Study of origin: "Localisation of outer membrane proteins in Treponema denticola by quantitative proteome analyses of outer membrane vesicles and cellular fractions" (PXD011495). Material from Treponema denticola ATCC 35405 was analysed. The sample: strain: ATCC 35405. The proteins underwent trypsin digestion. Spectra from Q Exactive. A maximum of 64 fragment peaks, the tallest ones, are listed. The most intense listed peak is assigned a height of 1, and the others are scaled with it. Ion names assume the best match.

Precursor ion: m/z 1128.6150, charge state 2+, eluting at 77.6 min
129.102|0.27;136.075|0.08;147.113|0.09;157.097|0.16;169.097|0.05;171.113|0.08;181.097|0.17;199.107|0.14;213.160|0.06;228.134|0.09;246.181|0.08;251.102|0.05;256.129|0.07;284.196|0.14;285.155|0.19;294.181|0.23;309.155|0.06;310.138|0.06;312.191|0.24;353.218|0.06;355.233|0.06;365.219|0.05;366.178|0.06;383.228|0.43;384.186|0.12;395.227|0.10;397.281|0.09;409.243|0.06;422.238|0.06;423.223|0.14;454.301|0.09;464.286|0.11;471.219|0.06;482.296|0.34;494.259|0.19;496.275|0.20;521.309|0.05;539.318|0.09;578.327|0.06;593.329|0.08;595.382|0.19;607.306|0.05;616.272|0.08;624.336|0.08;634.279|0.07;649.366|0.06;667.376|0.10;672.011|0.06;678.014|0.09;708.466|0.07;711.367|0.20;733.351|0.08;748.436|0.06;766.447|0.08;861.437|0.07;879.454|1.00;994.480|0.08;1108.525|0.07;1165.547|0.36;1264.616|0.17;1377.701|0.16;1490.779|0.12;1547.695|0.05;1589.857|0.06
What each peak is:
147.11	y1 +K
246.18	y2 +V
409.24	y3 +Y
496.28	y4 +S
624.34	y5 +Q
711.37	y6 +S
879.45	y8 +PA
994.48	y9 +D
1108.53	y10 +N
1165.55	y11 +G
1264.62	y12 +V
1377.70	y13 +L
1490.78	y14 +I
1589.86	y15 +V
157.10	b2 +GV
285.16	b3 +Q
667.38	b7
766.45	b8 +V
607.31	y5-NH3
578.33	b6-H2O
649.37	b7-H2O
748.44	b8-H2O
129.10	a2
169.10	int(PA)
171.11	int(AV)
181.10	int(PT-H2O)
199.11	int(PT)
213.16	int(VI)
228.13	int(VQ)
251.10	int(SY)
256.13	int(PAS)
284.20	int(LAV)
294.18	int(PTL-H2O)
312.19	int(PTL)
383.23	int(PTLA)
384.19	int(PASQ)
397.28	int(LAVI)
471.22	int(PASQS)
482.30	int(PTLAV)
595.38	int(PTLAVI)
634.28	int(PASQSY)
136.08	immonium Y
Proposed sequence: GVQPTLAVILVGNDPASQSYVK [0.99]
PTMs: none
Molecular formula: C101H166N26O32
Mass error: -0.3 ppm
Matched intensity: 78%
Bonds covered: 16 of 21
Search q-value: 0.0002
Protein match: Bifunctional protein FolD (folD, Q73RS2)
Protein positions: 30-51
Protein's organism: Treponema denticola
Measured neutral mass: 2255.215 Da